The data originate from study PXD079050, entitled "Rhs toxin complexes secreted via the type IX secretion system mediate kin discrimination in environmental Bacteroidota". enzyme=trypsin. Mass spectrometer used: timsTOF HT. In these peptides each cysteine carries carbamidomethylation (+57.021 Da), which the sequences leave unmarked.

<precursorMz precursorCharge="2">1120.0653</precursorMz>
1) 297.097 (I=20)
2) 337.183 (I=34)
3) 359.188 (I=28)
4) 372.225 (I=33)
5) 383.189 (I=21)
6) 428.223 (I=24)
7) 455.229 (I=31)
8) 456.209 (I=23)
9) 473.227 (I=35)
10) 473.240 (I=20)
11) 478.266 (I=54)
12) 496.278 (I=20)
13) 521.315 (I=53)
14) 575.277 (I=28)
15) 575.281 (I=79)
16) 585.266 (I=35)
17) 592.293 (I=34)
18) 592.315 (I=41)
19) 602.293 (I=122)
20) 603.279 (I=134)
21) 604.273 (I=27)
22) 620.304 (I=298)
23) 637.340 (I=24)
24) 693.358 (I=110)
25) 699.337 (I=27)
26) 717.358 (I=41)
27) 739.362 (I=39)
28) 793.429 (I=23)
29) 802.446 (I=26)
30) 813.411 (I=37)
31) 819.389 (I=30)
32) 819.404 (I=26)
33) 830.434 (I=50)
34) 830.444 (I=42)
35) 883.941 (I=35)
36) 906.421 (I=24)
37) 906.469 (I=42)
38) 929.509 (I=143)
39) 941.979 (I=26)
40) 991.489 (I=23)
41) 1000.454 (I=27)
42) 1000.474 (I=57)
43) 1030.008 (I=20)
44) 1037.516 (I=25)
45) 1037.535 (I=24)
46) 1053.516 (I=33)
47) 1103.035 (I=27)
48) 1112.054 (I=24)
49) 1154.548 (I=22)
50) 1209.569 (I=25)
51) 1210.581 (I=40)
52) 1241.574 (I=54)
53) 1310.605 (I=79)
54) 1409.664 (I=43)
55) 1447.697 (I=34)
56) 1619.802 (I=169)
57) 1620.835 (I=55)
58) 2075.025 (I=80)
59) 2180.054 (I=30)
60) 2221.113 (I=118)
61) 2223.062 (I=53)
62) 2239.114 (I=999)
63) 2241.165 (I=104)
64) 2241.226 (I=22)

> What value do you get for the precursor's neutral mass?
2238.116 Da, where the mass equals 2 times (m/z − 1.00728).

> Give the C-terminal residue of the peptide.
It is phenylalanine (F).

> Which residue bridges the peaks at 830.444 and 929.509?
For a gap of 99.065, the match is valine (V), with residue mass 99.068.

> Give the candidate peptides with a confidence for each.
1) SGLTNFPIVTGDMNVGDNKLF 0.99

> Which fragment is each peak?
359.188 -> b4, 455.229 -> b5-H2O, 456.209 -> b5-NH3, 473.240 -> b5, 521.315 -> y4, 602.293 -> b6-H2O, 603.279 -> b6-NH3, 620.304 -> b6, 693.358 -> y6, 699.337 -> b7-H2O, 717.358 -> b7, 802.446 -> a8, 813.411 -> b8-NH3, 830.444 -> b8, 883.941 -> y16++, 906.469 -> y8, 929.509 -> b9, 991.489 -> y18++, 1037.516 -> y9, 1209.569 -> y11, 1310.605 -> y12, 1409.664 -> y13, 1447.697 -> b14, 1619.802 -> y15, 2239.114 -> precursor

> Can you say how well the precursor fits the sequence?
The m/z calculates to 1120.0568, so the error is +7.6 ppm.

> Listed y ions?
y4, y6, y8, y9, y11, y12, y13, y15, y16 and y18.

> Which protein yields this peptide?
DUF4270 family protein (D1632_15710, A0A3M7L9W1), residues 324 to 344.